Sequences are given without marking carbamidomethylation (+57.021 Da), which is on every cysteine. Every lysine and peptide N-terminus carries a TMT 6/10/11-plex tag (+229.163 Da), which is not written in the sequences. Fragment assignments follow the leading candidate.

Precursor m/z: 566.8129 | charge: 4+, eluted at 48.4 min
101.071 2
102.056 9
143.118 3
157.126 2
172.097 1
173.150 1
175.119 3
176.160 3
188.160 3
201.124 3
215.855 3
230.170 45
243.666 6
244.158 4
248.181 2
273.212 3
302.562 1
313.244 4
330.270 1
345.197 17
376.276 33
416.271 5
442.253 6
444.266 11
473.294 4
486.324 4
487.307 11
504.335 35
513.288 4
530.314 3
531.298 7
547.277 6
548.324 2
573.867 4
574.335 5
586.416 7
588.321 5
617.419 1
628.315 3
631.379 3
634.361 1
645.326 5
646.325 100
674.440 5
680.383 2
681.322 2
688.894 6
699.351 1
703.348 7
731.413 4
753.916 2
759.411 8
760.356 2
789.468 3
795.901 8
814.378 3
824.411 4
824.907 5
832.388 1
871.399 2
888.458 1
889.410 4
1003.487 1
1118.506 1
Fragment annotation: y1 +K (376.28), y2 +Q (504.34), y3 +I (617.42), y4 +G (674.44), y5 +D (789.47), y6^2 +K (573.87), y7^2 +D (631.38), y8^2 +D (688.89), b1 +D (345.20), b2 +V (444.27), b3 +S (531.30), b4 +D (646.33), b5 +I (759.41), b6 +E (888.46), b7 +D (1003.49), b8 +D (1118.51), b10^2 +KD (795.90), b11^2 +G (824.41), y2-H2O (486.32), y2-NH3 (487.31), y2-NH3^2 (244.16), y8-NH3^2 (680.38), b3-H2O (513.29), b4-H2O (628.32), a2 (416.27), a5 (731.41), int. DK (473.29), int. KDG (530.31), int. DDK (588.32), int. DDKD (703.35), immonium Q (101.07), immonium E (102.06), cleaved tag (230.17), b11^2 13C (824.91)
Leading candidate: DVSDIEDDKDGIQK
Assignment confidence: 99%
Other candidates: n/a
Modified residues: only the fixed ones
Molecular formula: C88[13C]12H165N20[15N]3O35
Theoretical neutral mass: 2263.2152 Da
Error: +3.2 ppm
Explained intensity: 81%
Bond coverage: 13 of 13
Protein: Hexokinase-2 (Hk2, O08528)
Location: 338-351
Protein's organism: Mus musculus
Neutral mass: 2263.222 Da
Stretches of unproven order: none

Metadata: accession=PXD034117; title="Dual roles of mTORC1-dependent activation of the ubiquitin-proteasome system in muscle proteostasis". organism=Mus musculus. The sample: material: skeletal muscle. The digestion used trypsin. Tandem mass spectra were obtained on Q Exactive HF.